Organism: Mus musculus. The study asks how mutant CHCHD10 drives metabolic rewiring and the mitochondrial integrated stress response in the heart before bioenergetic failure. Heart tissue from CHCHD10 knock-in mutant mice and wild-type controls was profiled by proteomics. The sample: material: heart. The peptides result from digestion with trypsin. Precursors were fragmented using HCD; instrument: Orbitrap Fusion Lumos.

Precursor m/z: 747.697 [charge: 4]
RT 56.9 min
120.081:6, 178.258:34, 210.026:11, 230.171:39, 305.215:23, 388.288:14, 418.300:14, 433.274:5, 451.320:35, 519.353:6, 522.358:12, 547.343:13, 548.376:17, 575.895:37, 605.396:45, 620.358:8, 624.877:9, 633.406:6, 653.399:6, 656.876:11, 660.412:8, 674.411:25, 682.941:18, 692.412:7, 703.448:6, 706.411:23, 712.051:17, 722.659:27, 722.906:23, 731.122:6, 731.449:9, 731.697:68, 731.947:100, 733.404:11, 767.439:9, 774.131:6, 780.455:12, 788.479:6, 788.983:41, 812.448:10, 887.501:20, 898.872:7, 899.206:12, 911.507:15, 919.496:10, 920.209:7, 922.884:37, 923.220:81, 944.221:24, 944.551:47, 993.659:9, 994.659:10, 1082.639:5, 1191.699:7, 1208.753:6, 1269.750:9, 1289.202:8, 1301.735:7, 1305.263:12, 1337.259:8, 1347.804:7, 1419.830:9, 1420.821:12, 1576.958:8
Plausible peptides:
1) [TMTpro]-IEGEM[Oxidation]K[TMTpro]VPDVDIK[TMTpro]GPK[TMTpro] (99%)
Chemical formula: C109[13C]28H231N23[15N]8O38S | Calculated monoisotopic mass: 2986.7519 Da | Bond coverage: 13 of 15 | From protein: AHNAK nucleoprotein (Ahnak, E9Q616) | Taxon: Mus musculus | Measured neutral mass: 2986.759 Da | Order not shown by the fragments: G3-E4, P8-D9
What each peak is: cleaved tag at 305.215, b1 at 418.300, y1 at 451.320, y4(2+) at 519.353, b2 at 547.343, y2 at 548.376, y5(2+) at 575.895, y3 at 605.396, y6(2+) at 633.406, b6(2+) at 656.876, y7(2+) at 682.941, y11(3+) at 703.448, b7(2+) at 706.411, y8-H2O(2+) at 731.449, p-CH4SO(4+) at 731.697, y8-NH3(2+) at 731.947, b4 at 733.404, y9(2+) at 788.983, b9(2+) at 812.448, b11(2+) at 919.496, y9 at 1576.958